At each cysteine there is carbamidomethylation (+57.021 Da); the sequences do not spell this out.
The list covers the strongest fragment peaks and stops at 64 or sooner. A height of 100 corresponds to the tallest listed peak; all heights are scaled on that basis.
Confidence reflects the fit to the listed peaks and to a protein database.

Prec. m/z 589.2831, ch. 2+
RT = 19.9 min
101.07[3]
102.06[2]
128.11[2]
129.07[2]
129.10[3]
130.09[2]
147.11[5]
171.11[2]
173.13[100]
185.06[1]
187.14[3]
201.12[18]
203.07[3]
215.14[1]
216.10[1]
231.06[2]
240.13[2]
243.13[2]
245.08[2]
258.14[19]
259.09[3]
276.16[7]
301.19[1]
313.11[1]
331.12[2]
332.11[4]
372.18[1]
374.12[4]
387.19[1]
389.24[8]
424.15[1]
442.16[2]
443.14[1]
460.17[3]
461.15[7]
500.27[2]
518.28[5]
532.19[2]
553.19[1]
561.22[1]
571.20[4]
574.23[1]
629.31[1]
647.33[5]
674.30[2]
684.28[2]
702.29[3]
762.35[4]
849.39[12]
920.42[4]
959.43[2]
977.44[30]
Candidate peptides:
1) SLGASDEEIEK (confidence 0.99)
Mods: none; Formula: C48H80N12O22; Monoisotopic mass: 1176.5510 Da; Mass error: +0.5 ppm; Explained intensity: 89%; Measured neutral mass: 1176.552 Da
Matched peaks: 147.11: y1 | 276.16: y2 | 389.24: y3 | 518.28: y4 | 647.33: y5 | 762.35: y6 | 849.39: y7 | 920.42: y8 | 977.44: y9 | 201.12: b2 | 258.14: b3 | 129.10: y1-H2O | 130.09: y1-NH3 | 500.27: y4-H2O | 629.31: y5-H2O | 959.43: y9-H2O | 240.13: b3-H2O | 173.13: a2 | 101.07: internal GA-CO | 129.07: internal GA | 171.11: internal LG | 185.06: internal SD-H2O | 203.07: internal SD | 215.14: internal EI-CO | 216.10: internal GAS | 243.13: internal EI | 245.08: internal DE | 259.09: internal EE | 331.12: internal GASD | 332.11: internal SDE | 372.18: internal EEI | 374.12: internal DEE | 461.15: internal SDEE | 102.06: immonium E

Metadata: The sample was sourced from Homo sapiens. Sample details: clinical group: histologically normal; time: adult; material: adrenal gland; extract: basic reversed-phase peptide fractionation; method: basic reversed-phase fractionation, LTQ Orbitrap Velos; fraction: 14. Fragmentation | HCD.